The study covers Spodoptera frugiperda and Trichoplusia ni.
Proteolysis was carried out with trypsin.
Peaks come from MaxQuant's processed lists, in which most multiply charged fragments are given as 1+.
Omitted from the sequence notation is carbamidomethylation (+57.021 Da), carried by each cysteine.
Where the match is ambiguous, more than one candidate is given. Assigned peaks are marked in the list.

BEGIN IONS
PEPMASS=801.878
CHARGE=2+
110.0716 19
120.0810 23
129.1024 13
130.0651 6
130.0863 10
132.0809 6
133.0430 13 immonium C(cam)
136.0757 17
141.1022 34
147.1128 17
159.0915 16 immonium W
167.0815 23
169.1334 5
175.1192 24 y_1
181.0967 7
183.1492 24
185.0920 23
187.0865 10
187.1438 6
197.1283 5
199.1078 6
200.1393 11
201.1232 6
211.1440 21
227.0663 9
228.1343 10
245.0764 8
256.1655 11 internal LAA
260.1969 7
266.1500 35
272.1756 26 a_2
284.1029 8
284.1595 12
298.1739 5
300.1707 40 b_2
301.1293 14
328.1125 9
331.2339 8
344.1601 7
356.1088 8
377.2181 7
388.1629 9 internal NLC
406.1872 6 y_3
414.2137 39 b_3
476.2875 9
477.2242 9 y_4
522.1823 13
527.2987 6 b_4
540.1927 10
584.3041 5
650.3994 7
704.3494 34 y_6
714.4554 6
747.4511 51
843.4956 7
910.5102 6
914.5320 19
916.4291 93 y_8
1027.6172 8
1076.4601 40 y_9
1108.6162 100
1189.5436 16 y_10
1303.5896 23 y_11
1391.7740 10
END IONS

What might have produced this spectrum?
LWNLCPDNLAACR
How sure: 0.99